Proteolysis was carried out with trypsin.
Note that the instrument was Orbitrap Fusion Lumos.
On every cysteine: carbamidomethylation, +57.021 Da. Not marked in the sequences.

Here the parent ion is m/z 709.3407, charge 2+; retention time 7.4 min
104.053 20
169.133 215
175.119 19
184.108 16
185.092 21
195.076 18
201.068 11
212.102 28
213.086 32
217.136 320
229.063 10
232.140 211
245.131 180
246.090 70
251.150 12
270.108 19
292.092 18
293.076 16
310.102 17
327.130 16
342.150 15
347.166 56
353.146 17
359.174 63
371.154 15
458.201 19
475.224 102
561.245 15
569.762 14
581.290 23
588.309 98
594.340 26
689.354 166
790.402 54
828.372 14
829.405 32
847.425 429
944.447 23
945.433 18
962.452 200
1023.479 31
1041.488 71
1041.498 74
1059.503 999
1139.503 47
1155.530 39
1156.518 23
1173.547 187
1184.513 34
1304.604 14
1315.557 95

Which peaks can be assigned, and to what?
175.119: y1 +R, 232.140: y2 +G, 347.166: y3 +D, 475.224: y4 +Q, 588.309: y5 +L, 689.354: y6 +T, 790.402: y7 +T, 847.425: y8 +G, 962.452: y9 +D, 1059.503: y10 +P, 1173.547: y11 +N, 245.131: b2 +LM, 359.174: b3 +N, 458.201: y4-17, 944.447: y9-18, 945.433: y9-17, 1041.498: y10-18, 1155.530: y11-18, 1156.518: y11-17, 342.150: b3-17, 217.136: a2, 184.108: int(NP-28), 185.092: int(PD-28), 212.102: int(NP), 213.086: int(PD), 246.090: int(MN), 270.108: int(PDG), 327.130: int(NPD), 371.154: int(PDGT), 104.053: imm(M)

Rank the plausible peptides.
LMNPDGTTLQDGR, 99%